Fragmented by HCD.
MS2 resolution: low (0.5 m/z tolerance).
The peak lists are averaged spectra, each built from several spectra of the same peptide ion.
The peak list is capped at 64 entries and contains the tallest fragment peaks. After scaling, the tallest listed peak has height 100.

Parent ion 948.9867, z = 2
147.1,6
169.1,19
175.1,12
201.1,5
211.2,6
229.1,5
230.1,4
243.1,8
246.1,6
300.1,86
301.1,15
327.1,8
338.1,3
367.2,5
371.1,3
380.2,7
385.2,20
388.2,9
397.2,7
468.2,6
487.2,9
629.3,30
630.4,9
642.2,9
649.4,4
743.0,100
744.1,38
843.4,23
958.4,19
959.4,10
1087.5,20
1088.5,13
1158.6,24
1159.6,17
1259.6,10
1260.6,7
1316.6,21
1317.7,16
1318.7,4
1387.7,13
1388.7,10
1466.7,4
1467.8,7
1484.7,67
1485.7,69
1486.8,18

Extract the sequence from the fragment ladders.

The precursor ion (m/z 948.9867, charge 2+) has a neutral mass of 1895.959 Da.

The y-ion series, read from the C-terminus, with a start of 19.018 (water plus a proton):
y1 175.1: +156.1 = R
y2 246.1: +71.0 = A
y4 388.2: +142.1 = tentatively A + A
y5 487.2: +99.0 = V
y7 629.3: +142.1 = tentatively A + A
y9 843.4: +214.1 = possibly D + V, or L/I + T (order not shown)
y10 958.4: +115.0 = D
y11 1087.5: +129.1 = E
y12 1158.6: +71.1 = A
y13 1259.6: +101.0 = T
y14 1316.6: +57.0 = G
y15 1387.7: +71.1 = A
y16 1484.7: +97.0 = P
Last y -> MH+ (whole peptide): 412.3 = an unresolved gap

Result: <gap 412.3>PAGTAED<gap 214.1><gap 142.1>V<gap 142.1>AR, incomplete where a mass is shown.

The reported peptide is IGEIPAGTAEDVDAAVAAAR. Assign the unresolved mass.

Gap 412.3 -> IGEI (412.232)
Gap 214.1 -> VD (214.095)
Gap 142.1 -> AA (142.074)
Gap 142.1 -> AA (142.074)
The peptide's calculated mass is 1895.959 Da.

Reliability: very high, 99%
Peak annotations: 175.1 y1; 246.1 y2; 388.2 y4; 487.2 y5; 629.3 y7; 843.4 y9; 958.4 y10; 1087.5 y11; 1158.6 y12; 1259.6 y13; 1316.6 y14; 1387.7 y15; 1484.7 y16; 743.0 y16(2+); 300.1 b3; 229.1 y2-NH3; 371.1 y4-NH3; 1466.7 y16-H2O; 1467.8 y16-NH3; 385.2 a4; 630.4 y7 13C; 959.4 y10 13C; 1088.5 y11 13C; 1159.6 y12 13C; 1260.6 y13 13C; 1317.7 y14 13C; 1388.7 y15 13C; 1485.7 y16 13C